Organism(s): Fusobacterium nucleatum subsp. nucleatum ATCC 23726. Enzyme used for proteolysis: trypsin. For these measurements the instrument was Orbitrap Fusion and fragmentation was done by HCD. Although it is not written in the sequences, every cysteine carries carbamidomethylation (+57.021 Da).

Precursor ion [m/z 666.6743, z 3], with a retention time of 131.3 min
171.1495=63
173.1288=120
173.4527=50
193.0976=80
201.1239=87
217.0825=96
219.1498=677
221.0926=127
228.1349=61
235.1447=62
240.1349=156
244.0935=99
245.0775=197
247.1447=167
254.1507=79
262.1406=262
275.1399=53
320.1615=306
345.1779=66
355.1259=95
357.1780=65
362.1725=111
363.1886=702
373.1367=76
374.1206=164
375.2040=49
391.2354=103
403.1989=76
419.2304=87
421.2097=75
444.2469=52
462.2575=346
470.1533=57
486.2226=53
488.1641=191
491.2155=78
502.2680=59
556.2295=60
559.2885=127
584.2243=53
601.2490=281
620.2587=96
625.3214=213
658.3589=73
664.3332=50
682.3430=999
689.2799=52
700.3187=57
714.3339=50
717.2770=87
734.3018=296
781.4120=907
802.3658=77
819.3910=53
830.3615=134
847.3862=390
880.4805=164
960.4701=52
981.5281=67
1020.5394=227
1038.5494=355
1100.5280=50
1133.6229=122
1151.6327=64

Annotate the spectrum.
262.1406	y_2 +DK
363.1886	y_3 +T
462.2575	y_4 +V
625.3214	y_5 +Y
682.3430	y_6 +G
781.4120	y_7 +V
880.4805	y_8 +V
981.5281	y_9 +T
1038.5494	y_10 +G
1151.6327	y_11 +L
247.1447	b_2 +FV
362.1725	b_3 +D
491.2155	b_4 +E
620.2587	b_5 +E
734.3018	b_6 +N
847.3862	b_7 +L
960.4701	b_8 +L
345.1779	y_3-H2O
444.2469	y_4-H2O
664.3332	y_6-H2O
1020.5394	y_10-H2O
1133.6229	y_11-H2O
717.2770	b_6-NH3
830.3615	b_7-NH3
1100.5280	b_10-H2O
219.1498	a_2
819.3910	a_7
173.1288	TV-CO internal
193.0976	GY-CO internal
201.1239	TV internal
217.0825	TD internal
221.0926	GY internal
228.1349	NL internal
244.0935	EN internal
245.0775	DE internal
320.1615	VGY internal
355.1259	EEN-H2O internal
357.1780	ENL internal
373.1367	EEN internal
374.1206	DEE internal
419.2304	VVGY internal
421.2097	GYVT internal
486.2226	EENL internal
488.1641	DEEN internal

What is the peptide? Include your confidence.
FVDEENLLGTVVGYVTDK 0.99